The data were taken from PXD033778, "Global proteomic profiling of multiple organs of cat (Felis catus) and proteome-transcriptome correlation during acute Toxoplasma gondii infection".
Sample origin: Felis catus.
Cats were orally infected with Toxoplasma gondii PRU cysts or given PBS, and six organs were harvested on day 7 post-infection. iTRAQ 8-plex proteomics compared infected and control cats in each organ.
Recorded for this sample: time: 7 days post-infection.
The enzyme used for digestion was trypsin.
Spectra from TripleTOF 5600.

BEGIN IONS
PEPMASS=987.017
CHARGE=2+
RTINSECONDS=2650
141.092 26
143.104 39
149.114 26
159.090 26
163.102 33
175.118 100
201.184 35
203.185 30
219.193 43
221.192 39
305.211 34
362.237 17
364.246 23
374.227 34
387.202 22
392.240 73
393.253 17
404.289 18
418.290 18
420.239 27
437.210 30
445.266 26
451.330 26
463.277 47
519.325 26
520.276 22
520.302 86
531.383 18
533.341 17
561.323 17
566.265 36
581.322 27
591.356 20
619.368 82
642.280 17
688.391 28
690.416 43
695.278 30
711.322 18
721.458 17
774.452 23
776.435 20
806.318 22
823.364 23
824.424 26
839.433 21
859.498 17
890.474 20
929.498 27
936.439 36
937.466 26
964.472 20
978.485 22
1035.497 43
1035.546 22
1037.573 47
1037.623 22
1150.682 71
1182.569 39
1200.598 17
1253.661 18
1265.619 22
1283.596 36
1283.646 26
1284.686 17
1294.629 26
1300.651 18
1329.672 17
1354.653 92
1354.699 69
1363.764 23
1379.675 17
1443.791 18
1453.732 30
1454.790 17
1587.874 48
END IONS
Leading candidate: [iTRAQ8plex]-SAGVATFVIQEEFDR - low, 50%; or [iTRAQ8plex]-SAGVATFVLQEEFDR - low, 50%
Fragment matches, taking the likeliest candidate:
y1: 175.118
y3: 437.210
y4: 566.265
y6: 823.364
y7: 936.439
y8: 1035.497
y9: 1182.569
y10: 1283.646
y11: 1354.653
y12: 1453.732
b1: 392.240
b2: 463.277
b3: 520.302
b4: 619.368
b5: 690.416
b8: 1037.573
b9: 1150.682
y6-NH3: 806.318
y10-H2O: 1265.619
b2-H2O: 445.266
a1: 364.246
whole tag: 305.211